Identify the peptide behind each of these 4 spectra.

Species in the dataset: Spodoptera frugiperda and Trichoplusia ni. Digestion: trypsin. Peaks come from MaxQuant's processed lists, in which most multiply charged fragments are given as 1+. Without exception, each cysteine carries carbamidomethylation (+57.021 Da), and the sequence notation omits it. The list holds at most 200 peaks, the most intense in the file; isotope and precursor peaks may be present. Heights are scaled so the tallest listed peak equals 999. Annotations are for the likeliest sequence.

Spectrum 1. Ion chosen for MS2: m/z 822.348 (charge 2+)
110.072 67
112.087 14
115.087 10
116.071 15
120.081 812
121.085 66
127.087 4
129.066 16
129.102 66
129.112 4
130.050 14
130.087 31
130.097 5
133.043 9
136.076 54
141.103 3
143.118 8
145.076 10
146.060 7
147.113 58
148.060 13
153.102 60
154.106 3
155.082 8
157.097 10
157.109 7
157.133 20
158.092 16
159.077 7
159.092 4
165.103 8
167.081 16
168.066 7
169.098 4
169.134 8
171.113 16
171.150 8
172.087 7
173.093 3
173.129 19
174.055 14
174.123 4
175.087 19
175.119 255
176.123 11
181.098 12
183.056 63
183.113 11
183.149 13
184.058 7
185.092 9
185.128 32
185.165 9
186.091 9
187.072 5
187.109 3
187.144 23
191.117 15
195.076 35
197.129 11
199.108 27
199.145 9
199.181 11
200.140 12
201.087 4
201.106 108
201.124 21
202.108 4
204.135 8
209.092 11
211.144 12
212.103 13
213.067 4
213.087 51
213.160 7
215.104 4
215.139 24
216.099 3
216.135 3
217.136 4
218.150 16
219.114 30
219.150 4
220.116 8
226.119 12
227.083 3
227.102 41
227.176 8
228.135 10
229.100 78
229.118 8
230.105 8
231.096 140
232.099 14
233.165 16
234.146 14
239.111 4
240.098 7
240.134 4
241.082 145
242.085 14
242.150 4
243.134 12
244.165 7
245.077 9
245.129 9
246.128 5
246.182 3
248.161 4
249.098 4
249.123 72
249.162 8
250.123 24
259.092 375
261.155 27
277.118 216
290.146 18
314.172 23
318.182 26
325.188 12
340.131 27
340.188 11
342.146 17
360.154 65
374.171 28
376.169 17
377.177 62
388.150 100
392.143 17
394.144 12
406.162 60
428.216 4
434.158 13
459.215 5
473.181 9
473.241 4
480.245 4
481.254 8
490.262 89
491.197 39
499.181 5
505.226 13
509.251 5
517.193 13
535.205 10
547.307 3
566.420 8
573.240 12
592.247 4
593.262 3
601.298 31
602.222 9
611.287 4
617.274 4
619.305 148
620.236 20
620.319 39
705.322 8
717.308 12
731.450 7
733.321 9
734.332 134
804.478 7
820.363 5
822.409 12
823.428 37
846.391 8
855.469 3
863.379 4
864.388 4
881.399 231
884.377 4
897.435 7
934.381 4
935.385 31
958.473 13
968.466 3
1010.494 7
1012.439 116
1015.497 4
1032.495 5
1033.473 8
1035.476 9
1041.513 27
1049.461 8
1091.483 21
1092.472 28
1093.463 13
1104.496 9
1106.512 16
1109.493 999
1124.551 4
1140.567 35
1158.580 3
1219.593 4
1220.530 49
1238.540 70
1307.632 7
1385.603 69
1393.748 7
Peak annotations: imm. R-NH3 (112.09); imm. F (120.08); imm. F iso1 (121.09); imm. R (129.11); y1-H2O (157.11); y1-NH3 (158.09); internal LS-CO (173.13); y1 (175.12); y1 iso1 (176.12); internal LS-H2O (183.11); internal EP-CO (199.11); internal PM-CO (201.11); internal LS (201.12); internal PM-CO iso1 (202.11); internal EP-H2O (209.09); internal EL-CO (215.14); internal EP (227.10); internal PM (229.10); internal PM iso1 (230.11); a2 (231.10); a2 iso1 (232.10); b2-H2O (241.08); b2-H2O iso1 (242.09); internal EL (243.13); internal DE (245.08); internal EF-CO (249.12); b2 (259.09); internal EF (277.12); y2 (290.15); y3-NH3 (360.15); internal FEP (374.17); internal PMF (376.17); y3 (377.18); b3-H2O (388.15); internal FDE (392.14); internal MFD (394.14); b3 (406.16); y4 (490.26); internal PMFD (491.20); internal FDEL (505.23); b4-H2O (517.19); b4 (535.21); y5-H2O (601.30); y5 (619.31); internal PMFDE (620.24); y6-NH3 (717.31); internal PMFDEL (733.32); y6 (734.33); y7 (881.40); y8 (1012.44); y9-H2O (1091.48); y9-NH3 (1092.47); y9 (1109.49); y10-H2O (1220.53); y10 (1238.54); y11 (1385.60)
Leading candidate: EEFEPMFDELSDR (very high, 99%)
Bonds covered: 11 of 12
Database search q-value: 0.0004
Protein's organism: Spodoptera frugiperda
Observed mass: 1642.681 Da

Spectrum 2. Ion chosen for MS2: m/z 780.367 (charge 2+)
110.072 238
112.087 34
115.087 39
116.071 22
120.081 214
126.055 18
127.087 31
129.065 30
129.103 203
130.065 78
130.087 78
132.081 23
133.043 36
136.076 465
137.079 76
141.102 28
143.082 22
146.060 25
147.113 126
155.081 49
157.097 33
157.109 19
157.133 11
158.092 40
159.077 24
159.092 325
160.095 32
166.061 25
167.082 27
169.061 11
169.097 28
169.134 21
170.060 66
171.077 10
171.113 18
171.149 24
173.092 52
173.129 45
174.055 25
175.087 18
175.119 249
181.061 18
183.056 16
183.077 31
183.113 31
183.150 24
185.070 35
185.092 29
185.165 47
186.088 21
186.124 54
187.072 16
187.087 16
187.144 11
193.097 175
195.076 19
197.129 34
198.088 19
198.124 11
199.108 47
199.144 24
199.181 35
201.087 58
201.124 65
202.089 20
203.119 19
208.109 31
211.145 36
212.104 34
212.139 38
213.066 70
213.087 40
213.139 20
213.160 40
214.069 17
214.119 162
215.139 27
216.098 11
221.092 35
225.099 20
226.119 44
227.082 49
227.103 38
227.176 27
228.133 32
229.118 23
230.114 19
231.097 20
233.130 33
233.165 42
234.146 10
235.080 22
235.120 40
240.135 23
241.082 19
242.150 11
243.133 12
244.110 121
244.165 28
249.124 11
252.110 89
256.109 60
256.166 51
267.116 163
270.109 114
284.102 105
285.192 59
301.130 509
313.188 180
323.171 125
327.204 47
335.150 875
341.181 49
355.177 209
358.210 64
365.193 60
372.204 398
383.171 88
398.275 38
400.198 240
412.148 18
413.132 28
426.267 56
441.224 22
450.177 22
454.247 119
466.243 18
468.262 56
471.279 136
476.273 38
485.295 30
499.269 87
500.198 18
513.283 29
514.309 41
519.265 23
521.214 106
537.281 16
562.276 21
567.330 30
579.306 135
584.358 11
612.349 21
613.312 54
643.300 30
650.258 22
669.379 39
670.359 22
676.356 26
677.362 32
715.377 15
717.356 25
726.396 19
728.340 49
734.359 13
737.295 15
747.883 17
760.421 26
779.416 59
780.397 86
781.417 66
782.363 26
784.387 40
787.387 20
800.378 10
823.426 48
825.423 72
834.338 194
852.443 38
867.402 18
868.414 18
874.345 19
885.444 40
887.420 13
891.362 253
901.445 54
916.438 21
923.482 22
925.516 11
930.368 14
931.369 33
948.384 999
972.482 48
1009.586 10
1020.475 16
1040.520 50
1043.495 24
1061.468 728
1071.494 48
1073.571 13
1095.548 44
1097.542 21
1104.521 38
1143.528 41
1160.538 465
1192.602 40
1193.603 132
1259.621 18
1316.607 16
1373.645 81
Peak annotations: imm. R-NH3 (112.09); internal GP-CO (127.09); internal GV-CO (129.10); imm. C(cam) (133.04); internal GP (155.08); internal GV (157.10); y1-H2O (157.11); y1-NH3 (158.09); internal AD-CO (159.08); imm. W (159.09); imm. W iso1 (160.10); internal PS-H2O (167.08); internal LG (171.11); internal VV-CO (171.15); internal EA-CO (173.09); y1 (175.12); internal EA-H2O (183.08); internal PS (185.09); internal VL-CO (185.17); internal AD (187.07); internal VV (199.14); internal EA (201.09); internal EA iso1 (202.09); internal GGP (212.10); internal VL (213.16); internal GGV (214.12); internal LGG (228.13); b2 (244.11); internal GVV (256.17); b3 (301.13); internal GGVV (313.19); internal VLGG (327.20); y2 (335.15); a4 (372.20); b4 (400.20); y3 (450.18); b5 (499.27); internal PSEAD (500.20); y4 (521.21); a6 (584.36); b6 (612.35); y5 (650.26); b7 (669.38); b8 (726.40); y6 (737.30); y7 (834.34); y8-NH3 (874.35); y8 (891.36); y9-H2O (930.37); y9 (948.38); y10 (1061.47); y11 (1160.54); y14 (1373.65)
Leading candidate: WGGVVLGGPSEADCR (very high, 99%)
Bonds covered: 14 of 14
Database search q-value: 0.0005
Observed mass: 1558.719 Da

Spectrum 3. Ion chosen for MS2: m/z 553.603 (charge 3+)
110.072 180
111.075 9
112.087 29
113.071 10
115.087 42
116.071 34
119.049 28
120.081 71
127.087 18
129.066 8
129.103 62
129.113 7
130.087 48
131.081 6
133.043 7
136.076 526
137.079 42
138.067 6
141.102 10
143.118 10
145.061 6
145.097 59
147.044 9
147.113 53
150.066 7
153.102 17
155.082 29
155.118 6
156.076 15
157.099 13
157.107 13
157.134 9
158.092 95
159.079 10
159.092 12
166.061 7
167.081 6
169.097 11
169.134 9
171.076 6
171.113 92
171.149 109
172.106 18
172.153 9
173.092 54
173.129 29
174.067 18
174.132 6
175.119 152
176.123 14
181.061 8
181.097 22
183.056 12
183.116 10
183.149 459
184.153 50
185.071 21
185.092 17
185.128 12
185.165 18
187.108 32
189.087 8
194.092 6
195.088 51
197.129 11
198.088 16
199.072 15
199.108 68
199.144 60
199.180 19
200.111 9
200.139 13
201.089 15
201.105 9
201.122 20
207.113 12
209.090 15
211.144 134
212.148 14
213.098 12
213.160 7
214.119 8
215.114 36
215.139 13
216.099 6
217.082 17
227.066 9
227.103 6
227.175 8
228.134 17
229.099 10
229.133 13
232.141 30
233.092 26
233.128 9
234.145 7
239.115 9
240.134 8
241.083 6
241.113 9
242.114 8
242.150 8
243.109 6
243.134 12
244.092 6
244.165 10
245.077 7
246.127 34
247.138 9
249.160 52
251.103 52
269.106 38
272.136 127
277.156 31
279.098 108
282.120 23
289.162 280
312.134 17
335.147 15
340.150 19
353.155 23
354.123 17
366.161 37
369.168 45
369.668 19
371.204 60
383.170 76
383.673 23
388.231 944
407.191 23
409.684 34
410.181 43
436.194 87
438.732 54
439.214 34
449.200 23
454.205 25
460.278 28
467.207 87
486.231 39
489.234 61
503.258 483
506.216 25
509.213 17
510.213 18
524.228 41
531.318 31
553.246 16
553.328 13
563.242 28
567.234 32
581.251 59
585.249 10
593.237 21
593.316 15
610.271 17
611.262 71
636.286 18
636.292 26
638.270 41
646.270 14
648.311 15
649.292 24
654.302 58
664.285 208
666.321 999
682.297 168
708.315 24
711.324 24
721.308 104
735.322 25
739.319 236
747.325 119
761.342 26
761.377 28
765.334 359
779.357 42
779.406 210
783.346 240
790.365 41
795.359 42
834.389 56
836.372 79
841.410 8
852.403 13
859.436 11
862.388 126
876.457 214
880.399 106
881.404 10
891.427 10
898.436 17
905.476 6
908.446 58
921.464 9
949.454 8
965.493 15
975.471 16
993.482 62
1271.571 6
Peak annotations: imm. H (110.07); imm. H iso1 (111.08); imm. R-NH3 (112.09); internal VG-CO (129.10); imm. R (129.11); imm. Y (136.08); imm. Y iso1 (137.08); internal GS (145.06); internal AT-CO (145.10); internal AT-H2O (155.08); internal VG (157.10); y1-H2O (157.11); y1-NH3 (158.09); a2 (171.11); internal AT (173.09); y1 (175.12); y1 iso1 (176.12); b2-H2O (181.10); internal PI-CO (183.15); internal PI-CO iso1 (184.15); internal HG (195.09); internal GSA-H2O (198.09); b2 (199.11); b2 iso1 (200.11); internal PM-CO (201.11); internal PI (211.14); internal PI iso1 (212.15); internal VGG (214.12); y2-NH3 (215.11); internal GSA (216.10); internal PM (229.10); y2 (232.14); internal MH-CO (241.11); internal IY-CO (249.16); internal YD-CO (251.10); internal MH (269.11); y3-NH3 (272.14); internal IY (277.16); internal YD (279.10); internal HGS (282.12); y3 (289.16); b3-H2O (312.13); internal HGSA (353.16); internal PMH (366.16); y4-NH3 (371.20); b8-H2O++ (383.17); b8-H2O++ iso1 (383.67); y4 (388.23); y8++ (438.73); a4 (439.21); b4-H2O (449.20); b4 (467.21); y5-NH3 (486.23); internal PIYD (489.23); y5 (503.26); b5-H2O (506.22); internal PMHGS (510.21); b5 (524.23); internal PMHGSA (581.25); b6 (611.26); b12++ (636.29); y6-H2O (648.31); y6-NH3 (649.29); a7 (654.30); b7-H2O (664.29); y6 (666.32); b7 (682.30); b8-H2O (765.33); y7 (779.41); b8 (783.35); a9 (852.40); y8-NH3 (859.44); b9-H2O (862.39); y8 (876.46); b9 (880.40); b9 iso1 (881.40); a10 (965.49); b10-H2O (975.47); b10 (993.48); b12 (1271.57)
Leading candidate: TPMHGSATPIYDVGGR (very high, 99%)
Bonds covered: 13 of 15
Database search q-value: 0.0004
Observed mass: 1657.787 Da

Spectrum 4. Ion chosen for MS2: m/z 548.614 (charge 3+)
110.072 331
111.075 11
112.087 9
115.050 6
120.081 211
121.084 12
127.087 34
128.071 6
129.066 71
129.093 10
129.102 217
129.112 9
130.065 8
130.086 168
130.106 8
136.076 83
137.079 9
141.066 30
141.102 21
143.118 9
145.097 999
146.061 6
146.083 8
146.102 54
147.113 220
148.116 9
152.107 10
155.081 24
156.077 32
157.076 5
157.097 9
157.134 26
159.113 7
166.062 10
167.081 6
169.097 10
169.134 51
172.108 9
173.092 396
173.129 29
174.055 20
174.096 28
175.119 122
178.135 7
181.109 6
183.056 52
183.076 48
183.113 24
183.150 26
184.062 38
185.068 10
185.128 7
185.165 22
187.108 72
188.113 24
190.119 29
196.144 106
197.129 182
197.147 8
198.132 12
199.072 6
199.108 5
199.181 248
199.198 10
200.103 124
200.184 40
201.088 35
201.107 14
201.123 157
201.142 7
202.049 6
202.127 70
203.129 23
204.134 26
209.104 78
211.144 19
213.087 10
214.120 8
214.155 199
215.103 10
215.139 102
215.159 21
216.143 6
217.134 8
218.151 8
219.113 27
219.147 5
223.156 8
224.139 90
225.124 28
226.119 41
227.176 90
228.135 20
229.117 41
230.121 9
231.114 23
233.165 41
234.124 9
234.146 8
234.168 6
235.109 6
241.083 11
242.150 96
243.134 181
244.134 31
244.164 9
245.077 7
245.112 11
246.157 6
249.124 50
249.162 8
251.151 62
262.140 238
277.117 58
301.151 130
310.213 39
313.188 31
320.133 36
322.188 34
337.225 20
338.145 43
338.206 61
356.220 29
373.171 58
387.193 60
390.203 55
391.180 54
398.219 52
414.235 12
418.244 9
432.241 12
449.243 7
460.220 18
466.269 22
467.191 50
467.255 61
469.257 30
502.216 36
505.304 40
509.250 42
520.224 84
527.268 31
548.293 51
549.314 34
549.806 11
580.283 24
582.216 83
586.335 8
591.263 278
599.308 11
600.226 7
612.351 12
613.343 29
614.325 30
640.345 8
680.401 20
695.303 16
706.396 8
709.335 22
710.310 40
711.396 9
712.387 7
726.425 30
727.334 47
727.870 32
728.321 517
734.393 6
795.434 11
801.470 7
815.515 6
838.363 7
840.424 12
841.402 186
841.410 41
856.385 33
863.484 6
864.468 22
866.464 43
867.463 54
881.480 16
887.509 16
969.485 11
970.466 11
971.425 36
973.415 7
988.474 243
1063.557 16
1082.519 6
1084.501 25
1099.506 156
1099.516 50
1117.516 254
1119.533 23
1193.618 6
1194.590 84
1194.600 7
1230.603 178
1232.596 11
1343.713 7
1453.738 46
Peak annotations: imm. H (110.07); imm. H iso1 (111.08); imm. F (120.08); imm. F iso1 (121.08); y1-H2O (129.10); y1-NH3 (130.09); a2 (145.10); a2 iso1 (146.10); y1 (147.11); y1 iso1 (148.12); b2-H2O (155.08); internal AQ-CO (172.11); b2 (173.09); b2 iso1 (174.10); internal HA-CO (181.11); internal AE-H2O (183.08); internal LI-CO (199.18); internal AQ (200.10); internal LI-CO iso1 (200.18); internal AE (201.09); internal AQ iso1 (201.11); internal HA (209.10); internal QL-CO (214.16); internal IE-CO (215.14); internal QL-CO iso1 (215.16); internal IE-CO iso1 (216.14); internal LH-CO (223.16); internal IE-H2O (225.12); internal LI (227.18); internal QL (242.15); internal IE (243.13); internal ED (245.08); y2-NH3 (245.11); internal EF-CO (249.12); internal LH (251.15); y2 (262.14); internal EF (277.12); b3 (301.15); internal AQL (313.19); internal HAE-H2O (320.13); internal LHA (322.19); internal HAE (338.15); internal LIE-H2O (338.21); internal LIE (356.22); y3-H2O (373.17); internal IEF (390.20); y3 (391.18); internal FLH (398.22); b4 (414.24); internal HAEE (467.19); internal FLHA (469.26); y4-H2O (502.22); y4 (520.22); y5 (591.26); y6-H2O (710.31); y6 (728.32); y7 (841.40); y8-H2O (970.47); y8 (988.47); y9-H2O (1099.51); y9 (1117.52); y10 (1230.60); y12-H2O (1453.74)
Leading candidate: TAQLIEFLHAEEDK (very high, 99%)
Bonds covered: 12 of 13
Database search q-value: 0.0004
Observed mass: 1642.820 Da